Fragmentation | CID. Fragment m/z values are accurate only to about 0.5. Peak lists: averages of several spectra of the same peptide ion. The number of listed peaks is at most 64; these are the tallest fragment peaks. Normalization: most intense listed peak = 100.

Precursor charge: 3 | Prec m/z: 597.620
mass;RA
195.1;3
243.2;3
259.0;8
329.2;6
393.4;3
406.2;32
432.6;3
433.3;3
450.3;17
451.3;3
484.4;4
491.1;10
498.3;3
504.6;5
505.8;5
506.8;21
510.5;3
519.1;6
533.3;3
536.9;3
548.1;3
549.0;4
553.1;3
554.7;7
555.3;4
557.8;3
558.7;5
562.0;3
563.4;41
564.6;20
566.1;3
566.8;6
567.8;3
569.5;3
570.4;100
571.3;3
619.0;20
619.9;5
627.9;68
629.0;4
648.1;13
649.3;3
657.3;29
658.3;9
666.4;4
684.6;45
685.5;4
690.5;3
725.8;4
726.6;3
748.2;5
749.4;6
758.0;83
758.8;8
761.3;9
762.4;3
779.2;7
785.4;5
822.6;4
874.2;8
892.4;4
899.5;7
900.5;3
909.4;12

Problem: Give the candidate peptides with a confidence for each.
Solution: EM(+15.99)M(+15.99)LELINQPEHFK [99%]

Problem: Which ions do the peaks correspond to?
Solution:
758.0  y12^2+
627.9  y10^2+
684.6  y11^2+
563.4  y9^2+
406.2  b3-H2O
657.3  y5
506.8  y8^2+
619.0  y10-H2O^2+
450.3  y7^2+
648.1  b5-H2O
658.3  y5 isotope
761.3  b6-H2O
259.0  b2-H2O
899.5  y7
779.2  b6
785.4  y6
892.4  b7
762.4  b6-H2O isotope
900.5  y7 isotope